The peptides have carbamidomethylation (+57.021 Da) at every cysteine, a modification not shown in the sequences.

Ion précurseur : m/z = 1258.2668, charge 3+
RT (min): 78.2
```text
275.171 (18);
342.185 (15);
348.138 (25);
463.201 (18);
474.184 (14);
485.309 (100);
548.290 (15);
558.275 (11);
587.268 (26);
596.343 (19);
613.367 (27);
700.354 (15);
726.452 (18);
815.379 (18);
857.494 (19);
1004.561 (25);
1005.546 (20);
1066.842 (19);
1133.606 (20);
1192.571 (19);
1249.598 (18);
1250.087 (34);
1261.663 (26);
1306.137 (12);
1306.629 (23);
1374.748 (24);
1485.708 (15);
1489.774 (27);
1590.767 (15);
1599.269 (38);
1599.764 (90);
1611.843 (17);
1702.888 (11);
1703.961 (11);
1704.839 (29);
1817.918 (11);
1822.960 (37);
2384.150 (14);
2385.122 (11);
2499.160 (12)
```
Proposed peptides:
1. FSMPLPMMNIINGGEHADN(+0.98)NVDIQEFMIQPIGAK [fair, 80%]
2. FSMPLPMMNIINGGEHADNN(+0.98)VDIQEFMIQPIGAK [speculative, 10%]
Source protein: Enolase (eno, Q7N835); Observed mass: 3771.779 Da
Fragment assignments for the first candidate:
485.309 y5
1599.764 y29^2 M+1
1599.269 y29^2
1250.087 y23^2 M+1
1489.774 y13
613.367 y6
1261.663 y11
587.268 int PMMNI
1004.561 y9
348.138 b3-H2O
1374.748 y12
1306.629 y24^2 M+1
1133.606 y10
596.343 y6-NH3
857.494 y8
1192.571 y22^2
463.201 b4
1249.598 y23^2
726.452 y7
275.171 y3
700.354 int PMMNII
1485.708 b14-H2O
342.185 int MPL
474.184 int PMMN
1306.137 y24^2
1702.888 y15
558.275 b5-H2O
1817.918 y16

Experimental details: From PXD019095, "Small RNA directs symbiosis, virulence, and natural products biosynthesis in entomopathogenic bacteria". The specimen is from Photorhabdus laumondii. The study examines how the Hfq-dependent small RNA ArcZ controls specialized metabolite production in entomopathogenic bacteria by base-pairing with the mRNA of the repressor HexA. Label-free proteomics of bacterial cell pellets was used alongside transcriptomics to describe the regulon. The protein sample was treated with trypsin for digestion. Run on Q Exactive.